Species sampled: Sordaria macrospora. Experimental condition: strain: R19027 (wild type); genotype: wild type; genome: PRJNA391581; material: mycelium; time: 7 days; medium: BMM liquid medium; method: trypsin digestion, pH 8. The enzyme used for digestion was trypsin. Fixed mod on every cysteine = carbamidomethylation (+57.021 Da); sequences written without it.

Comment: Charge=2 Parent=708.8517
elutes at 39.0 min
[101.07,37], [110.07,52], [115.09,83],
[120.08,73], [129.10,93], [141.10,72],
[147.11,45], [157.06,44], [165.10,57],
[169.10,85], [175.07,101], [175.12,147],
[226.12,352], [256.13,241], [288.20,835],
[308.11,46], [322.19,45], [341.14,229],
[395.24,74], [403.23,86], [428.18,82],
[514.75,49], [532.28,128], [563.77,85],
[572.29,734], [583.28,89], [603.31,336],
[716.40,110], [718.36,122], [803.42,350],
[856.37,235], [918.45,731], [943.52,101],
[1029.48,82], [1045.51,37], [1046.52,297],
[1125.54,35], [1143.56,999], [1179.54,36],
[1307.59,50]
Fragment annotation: {"175.12": "y1", "288.20": "y2", "403.23": "y3", "532.28": "y4", "603.31": "y5", "716.40": "y6", "803.42": "y7", "918.45": "y8", "1046.52": "y9", "1143.56": "y10", "572.29": "y10(2+)", "175.07": "b2", "1029.48": "y9-NH3", "514.75": "y9-H2O(2+)", "563.77": "y10-NH3(2+)", "157.06": "b2-H2O", "256.13": "b3-H2O", "226.12": "int PQ", "341.14": "int PQD", "428.18": "int PQDS"}
Candidates, best first:
  SSVPQDSLAEDIR - 0.99
Modified residues: none | Molecular formula: C58H97N17O24 | Calculated monoisotopic mass: 1415.6892 Da | Mass error: -0.3 ppm | Share of listed intensity explained: 80% | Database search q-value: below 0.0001 | Species: Sordaria macrospora | Precursor neutral mass: 1415.689 Da | Residues the ladder does not order: none